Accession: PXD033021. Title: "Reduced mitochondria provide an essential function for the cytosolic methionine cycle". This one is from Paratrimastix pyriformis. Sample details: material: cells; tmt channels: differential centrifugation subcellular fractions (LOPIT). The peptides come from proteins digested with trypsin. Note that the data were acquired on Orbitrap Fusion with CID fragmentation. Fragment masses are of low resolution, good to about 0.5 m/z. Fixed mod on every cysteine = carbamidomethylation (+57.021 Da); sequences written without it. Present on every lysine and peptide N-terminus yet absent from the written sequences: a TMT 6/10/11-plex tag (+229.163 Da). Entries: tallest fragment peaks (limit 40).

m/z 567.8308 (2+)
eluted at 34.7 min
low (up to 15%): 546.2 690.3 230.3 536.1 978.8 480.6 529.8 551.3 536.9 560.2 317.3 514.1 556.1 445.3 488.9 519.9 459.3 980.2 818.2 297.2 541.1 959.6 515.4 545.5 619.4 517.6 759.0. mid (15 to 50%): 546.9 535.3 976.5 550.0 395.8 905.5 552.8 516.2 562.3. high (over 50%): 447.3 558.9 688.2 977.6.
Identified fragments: 447.3 [y2 +AK] | 562.3 [y3 +D] | 619.4 [y4 +G] | 690.3 [y5 +A] | 818.2 [y6 +Q] | 317.3 [b1 +S] | 445.3 [b2 +Q] | 516.2 [b3 +A] | 688.2 [b5 +GD] | 558.9 [p-18(2+)]
Peptide candidates:
* SQAGDAK - confident
Modifications: only the fixed ones
Elemental formula: C42[13C]8H85N11[15N]2O16
Error: +2.1 ppm
Matched intensity: 43%
Measured neutral mass: 1133.647 Da